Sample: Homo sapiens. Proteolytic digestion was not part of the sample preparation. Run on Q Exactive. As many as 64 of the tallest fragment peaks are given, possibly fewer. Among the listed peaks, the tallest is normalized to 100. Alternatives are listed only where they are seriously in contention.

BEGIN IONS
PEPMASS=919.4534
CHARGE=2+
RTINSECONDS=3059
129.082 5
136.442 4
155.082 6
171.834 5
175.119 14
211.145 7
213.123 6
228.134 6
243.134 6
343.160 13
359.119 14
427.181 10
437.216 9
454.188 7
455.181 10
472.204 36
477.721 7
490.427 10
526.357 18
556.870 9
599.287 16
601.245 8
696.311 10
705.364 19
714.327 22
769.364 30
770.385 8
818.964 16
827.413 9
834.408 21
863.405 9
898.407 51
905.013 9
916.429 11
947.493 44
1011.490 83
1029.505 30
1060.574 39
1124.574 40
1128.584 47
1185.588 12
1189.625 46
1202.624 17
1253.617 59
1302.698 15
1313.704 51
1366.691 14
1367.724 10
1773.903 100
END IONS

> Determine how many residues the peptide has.
It contains 15 residues.

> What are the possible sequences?
1. LNDELEIIEGM[Oxidation]KFDR (99%)

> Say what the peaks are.
175.119 is y1, 437.216 is y3, 769.364 is y6, 898.407 is y7, 1011.490 is y8, 1124.574 is y9, 1253.617 is y10, 1366.691 is y11, 228.134 is b2, 343.160 is b3, 472.204 is b4, 714.327 is b6, 827.413 is b7, 705.364 is y6-CH4SO, 834.408 is y7-CH4SO, 947.493 is y8-CH4SO, 1060.574 is y9-CH4SO, 1189.625 is y10-CH4SO, 1302.698 is y11-CH4SO, 454.188 is b4-H2O, 455.181 is b4-NH3, 359.119 is NDE internal

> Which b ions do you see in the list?
b2, b3, b4, b6 and b7.

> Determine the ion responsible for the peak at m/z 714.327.
Peak at m/z 714.327, assigned b6: the first 6 residues (LNDELE), charge 1+.

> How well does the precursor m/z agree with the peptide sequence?
Since the calculated m/z is 919.4537, the error works out to -0.3 ppm.